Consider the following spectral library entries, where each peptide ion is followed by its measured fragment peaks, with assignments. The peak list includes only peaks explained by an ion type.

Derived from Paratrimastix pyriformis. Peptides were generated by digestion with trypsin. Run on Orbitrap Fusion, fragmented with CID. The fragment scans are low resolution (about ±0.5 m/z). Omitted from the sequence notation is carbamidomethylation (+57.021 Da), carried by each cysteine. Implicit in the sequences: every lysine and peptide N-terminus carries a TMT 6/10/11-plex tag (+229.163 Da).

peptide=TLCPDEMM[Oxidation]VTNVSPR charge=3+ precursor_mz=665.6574
272.2: 10 (y2)
359.2: 38 (y3)
360.2: 4 (y3 M+1)
458.1: 6 (y4)
525.8: 3 (y9++)
538.6: 5 (b7++)
572.2: 8 (y5)
604.2: 8 (b3)
612.3: 26 (b8++)
638.7: 3 (y11-H2O++)
647.6: 4 (y11++)
703.3: 4 (b10-H2O++)
712.2: 10 (b10++)
772.3: 7 (y7)
809.8: 3 (b12-H2O++)
818.9: 100 (b12++)
862.5: 20 (b13++)
919.6: 4 (y8)
945.4: 5 (b6)
1076.4: 3 (b7)
1223.6: 3 (b8)
ID confidence: 98%

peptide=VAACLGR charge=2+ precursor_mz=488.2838
158.1: 25 (y1-NH3)
175.1: 26 (y1)
215.2: 19 (y2-NH3)
479.5: 100 (parent-H2O++)
631.3: 93 (b4)
647.3: 14 (y6)
744.4: 70 (b5)
801.4: 52 (b6)
ID confidence: 95%

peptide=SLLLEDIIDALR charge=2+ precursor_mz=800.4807
317.3: 42 (b1)
359.3: 100 (y3)
360.1: 21 (y3 M+1)
402.3: 24 (a2)
430.3: 25 (b2)
543.3: 59 (b3)
656.5: 23 (b4)
700.3: 64 (y6)
785.4: 26 (b5)
815.4: 27 (y7)
900.4: 76 (b6)
944.4: 20 (y8)
1057.5: 35 (y9)
1170.7: 22 (y10)
1241.9: 44 (b9)
ID confidence: 99%